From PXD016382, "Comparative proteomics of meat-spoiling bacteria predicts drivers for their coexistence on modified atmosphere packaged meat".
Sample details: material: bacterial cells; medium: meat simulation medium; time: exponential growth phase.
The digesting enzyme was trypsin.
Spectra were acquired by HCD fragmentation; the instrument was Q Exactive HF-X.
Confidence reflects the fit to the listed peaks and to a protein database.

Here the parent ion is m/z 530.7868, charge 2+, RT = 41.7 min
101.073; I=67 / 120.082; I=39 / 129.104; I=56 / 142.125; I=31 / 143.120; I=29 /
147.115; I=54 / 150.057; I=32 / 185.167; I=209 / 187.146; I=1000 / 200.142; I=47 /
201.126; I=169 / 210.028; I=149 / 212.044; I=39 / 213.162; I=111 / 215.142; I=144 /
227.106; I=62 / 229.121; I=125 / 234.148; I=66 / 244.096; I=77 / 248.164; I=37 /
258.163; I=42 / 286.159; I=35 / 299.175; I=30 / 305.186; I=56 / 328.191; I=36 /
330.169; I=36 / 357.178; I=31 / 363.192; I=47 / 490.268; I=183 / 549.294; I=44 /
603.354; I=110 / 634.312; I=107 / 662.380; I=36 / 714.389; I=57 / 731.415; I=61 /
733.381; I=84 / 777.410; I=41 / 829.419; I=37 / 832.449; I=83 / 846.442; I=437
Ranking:
1) TIDQLGQASK (90%)
Molecular formula: C44H77N13O17
Precursor mass error: +2.8 ppm
Explained intensity: 68%
Neutral mass: 1059.559 Da
Stretches of unproven order: T1-I2, G6-Q7
Annotation: 187.146 -> a2, 846.442 -> y8, 490.268 -> y5, 201.126 -> int. ID-CO, 215.142 -> b2, 229.121 -> int. ID, 603.354 -> y6, 244.096 -> int. DQ, 101.073 -> immonium Q, 234.148 -> y2, 731.415 -> y7, 714.389 -> y7-NH3, 129.104 -> y1-H2O, 305.186 -> y3, 147.115 -> y1, 829.419 -> y8-NH3, 330.169 -> b3, 357.178 -> int. IDQ, 299.175 -> int. QLG